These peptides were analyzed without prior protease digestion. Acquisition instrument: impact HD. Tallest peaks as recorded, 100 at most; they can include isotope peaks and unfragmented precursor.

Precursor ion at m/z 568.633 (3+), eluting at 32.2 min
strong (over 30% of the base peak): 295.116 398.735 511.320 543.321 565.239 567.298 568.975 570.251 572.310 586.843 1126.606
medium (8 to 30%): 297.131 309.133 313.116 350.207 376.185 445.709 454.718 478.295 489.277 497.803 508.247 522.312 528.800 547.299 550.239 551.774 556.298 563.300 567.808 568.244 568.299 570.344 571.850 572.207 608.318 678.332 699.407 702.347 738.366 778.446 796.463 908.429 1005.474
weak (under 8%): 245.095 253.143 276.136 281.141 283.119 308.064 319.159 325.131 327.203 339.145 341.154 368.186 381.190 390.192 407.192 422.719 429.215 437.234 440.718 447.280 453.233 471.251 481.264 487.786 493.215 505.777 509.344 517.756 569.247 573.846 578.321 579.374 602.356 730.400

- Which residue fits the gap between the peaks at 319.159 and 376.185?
  Gap 57.026: glycine (G), residue mass 57.021.

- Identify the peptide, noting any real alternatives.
  PM[+15.9949]FTGKTEPPILGKGD
Reliability: secure

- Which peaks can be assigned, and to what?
  319.16 (y3+) | 376.19 (y4+) | 489.28 (y5+) | 602.36 (y6+) | 699.41 (y7+) | 350.21 (y7++) | 796.46 (y8+) | 398.74 (y8++) | 730.40 (y14++) | 245.10 (b2+) | 493.22 (b4+) | 550.24 (b5+) | 678.33 (b6+) | 390.19 (b7++) | 908.43 (b8+) | 454.72 (b8++) | 1005.47 (b9+) | 551.77 (b10++) | 608.32 (b11++) | 471.25 (y5-H2O+) | 778.45 (y8-H2O+) | 429.22 (b4-CH4SO+) | 381.19 (b7-H2O++) | 445.71 (b8-H2O++) | 547.30 (precursor-CH4SO+++) | 509.34 (internal-PILGK)

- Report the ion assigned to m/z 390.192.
  Assignment for m/z 390.192: b7++, i.e. the first 7 residues (PMFTGKT), charge 2+.

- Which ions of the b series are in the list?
  b2, b4, b5, b6, b7, b8, b9, b10 and b11.

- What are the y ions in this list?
  y3, y4, y5, y6, y7, y8 and y14.